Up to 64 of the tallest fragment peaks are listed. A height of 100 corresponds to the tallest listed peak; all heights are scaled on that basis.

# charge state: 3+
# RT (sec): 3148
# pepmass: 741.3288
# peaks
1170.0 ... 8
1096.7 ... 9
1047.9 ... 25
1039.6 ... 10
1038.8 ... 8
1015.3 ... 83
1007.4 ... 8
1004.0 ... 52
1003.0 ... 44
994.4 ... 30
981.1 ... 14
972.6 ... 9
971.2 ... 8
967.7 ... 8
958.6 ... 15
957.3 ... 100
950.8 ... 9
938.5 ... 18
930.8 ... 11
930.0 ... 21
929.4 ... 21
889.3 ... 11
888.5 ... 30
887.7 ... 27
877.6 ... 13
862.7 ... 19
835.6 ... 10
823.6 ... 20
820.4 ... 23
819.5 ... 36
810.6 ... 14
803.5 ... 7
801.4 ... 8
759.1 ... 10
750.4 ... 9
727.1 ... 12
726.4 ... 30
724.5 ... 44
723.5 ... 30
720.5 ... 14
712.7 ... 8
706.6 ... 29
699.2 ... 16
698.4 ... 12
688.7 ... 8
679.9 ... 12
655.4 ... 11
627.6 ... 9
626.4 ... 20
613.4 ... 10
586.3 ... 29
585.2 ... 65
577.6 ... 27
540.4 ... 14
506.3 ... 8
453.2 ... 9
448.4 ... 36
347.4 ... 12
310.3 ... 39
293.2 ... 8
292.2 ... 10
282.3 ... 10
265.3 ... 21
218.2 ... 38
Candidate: [Carbamidomethyl]-HDC[Carbamidomethyl]DLLREQYEEETEAK (55%); alternatively H[Carbamidomethyl]DC[Carbamidomethyl]DLLREQYEEETEAK (15%); alternatively HD[Carbamidomethyl]C[Carbamidomethyl]DLLREQYEEETEAK (5%)
Observed mass: 2220.965 Da
Peak identities, taking the likeliest candidate: y2+ at 218.2, a2+ at 282.3, b2-H2O+ at 292.2, b2+ at 310.3, y3+ at 347.4, y4+ at 448.4, y5+ at 577.6, b4+ or y14+++ at 585.2, b5+ at 698.4, y6+ or y11++ at 706.6, b11++ at 759.1, y13++ at 819.5, b12++ at 823.6, y7+ at 835.6, b14++ at 938.5, y15++ at 957.3, b7+ at 967.7, b15++ at 1003.0, b16++ at 1038.8, b8+ at 1096.7

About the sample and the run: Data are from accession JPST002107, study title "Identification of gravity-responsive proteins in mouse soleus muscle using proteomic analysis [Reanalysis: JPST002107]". Biological source: Mus musculus. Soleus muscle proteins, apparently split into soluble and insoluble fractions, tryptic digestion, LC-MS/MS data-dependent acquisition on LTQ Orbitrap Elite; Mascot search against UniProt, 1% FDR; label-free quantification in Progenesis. Enzyme: trypsin. Instrument: LTQ Orbitrap Elite, CID. Low-resolution MS/MS; allow 0.5 m/z on fragment masses.